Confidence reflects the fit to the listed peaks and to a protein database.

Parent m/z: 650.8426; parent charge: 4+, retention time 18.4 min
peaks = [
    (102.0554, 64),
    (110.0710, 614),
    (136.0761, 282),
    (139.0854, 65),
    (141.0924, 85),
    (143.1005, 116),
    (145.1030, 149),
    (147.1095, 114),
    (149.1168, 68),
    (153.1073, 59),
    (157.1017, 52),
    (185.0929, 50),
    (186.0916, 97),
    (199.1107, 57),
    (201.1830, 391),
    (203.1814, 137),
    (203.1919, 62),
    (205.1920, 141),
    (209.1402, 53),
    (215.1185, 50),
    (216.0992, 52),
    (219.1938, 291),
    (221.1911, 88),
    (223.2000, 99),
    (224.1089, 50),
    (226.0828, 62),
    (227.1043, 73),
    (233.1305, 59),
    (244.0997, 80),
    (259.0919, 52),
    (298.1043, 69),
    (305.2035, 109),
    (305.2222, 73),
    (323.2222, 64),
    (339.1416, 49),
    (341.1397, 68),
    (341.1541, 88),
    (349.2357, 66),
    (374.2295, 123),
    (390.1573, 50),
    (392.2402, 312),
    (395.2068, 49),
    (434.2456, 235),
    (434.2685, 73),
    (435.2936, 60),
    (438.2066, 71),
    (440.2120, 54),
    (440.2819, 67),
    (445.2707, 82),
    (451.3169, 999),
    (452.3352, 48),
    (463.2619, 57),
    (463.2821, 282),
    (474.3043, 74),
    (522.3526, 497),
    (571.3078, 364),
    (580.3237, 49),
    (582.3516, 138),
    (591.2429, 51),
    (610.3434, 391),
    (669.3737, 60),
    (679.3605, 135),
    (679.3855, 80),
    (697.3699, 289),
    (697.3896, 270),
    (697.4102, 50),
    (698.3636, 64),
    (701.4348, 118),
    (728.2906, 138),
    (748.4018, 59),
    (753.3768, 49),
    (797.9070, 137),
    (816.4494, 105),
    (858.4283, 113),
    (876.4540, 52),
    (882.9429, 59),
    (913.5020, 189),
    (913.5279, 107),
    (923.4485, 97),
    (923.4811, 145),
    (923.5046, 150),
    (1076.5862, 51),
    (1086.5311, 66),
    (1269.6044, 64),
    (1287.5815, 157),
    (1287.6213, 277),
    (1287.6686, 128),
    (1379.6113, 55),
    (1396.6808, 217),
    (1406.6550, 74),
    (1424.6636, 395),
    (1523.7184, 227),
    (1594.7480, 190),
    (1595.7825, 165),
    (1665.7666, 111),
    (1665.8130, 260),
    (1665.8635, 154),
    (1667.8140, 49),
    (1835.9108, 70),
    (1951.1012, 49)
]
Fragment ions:
102.0554 → Imm-E
110.0710 → Imm-H
136.0761 → Imm-Y
185.0929 → int. SP
339.1416 → int. SNH
392.2402 → b1
435.2936 → a2
438.2066 → int. SNHV
445.2707 → b2-H2O
451.3169 → y1
463.2821 → b2
522.3526 → y2
580.3237 → y9-NH3++
582.3516 → a3
591.2429 → int. PEYSN
610.3434 → b3
679.3605 → b4-H2O
697.3896 → b4
748.4018 → y4-NH3
753.3768 → b11-H2O++
797.9070 → b12++
882.9429 → b14++
923.4811 → b6
1086.5311 → b7
1269.6044 → b9-H2O
1287.6213 → b9
1396.6808 → a10
1406.6550 → b10-H2O
1424.6636 → b10
1523.7184 → b11
1665.8130 → b13
1835.9108 → b15
Plausible peptides:
  (itraq8)-SAFSPEYSNHVAAVANEAK(itraq8), 0.99
Precursor error: -3.0 ppm
Cleavages seen: 15 of 18
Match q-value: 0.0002
Taxon: Arachis hypogaea
Neutral mass: 2599.341 Da

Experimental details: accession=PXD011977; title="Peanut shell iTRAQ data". The biological source of the sample is Arachis hypogaea. Recorded for this sample: run type: fraction series; material: shell; extract: high-pH reversed-phase peptide fraction; itraq channels: mixed treatment conditions. Digestion of the proteins employed trypsin. Instrument | TripleTOF 5600.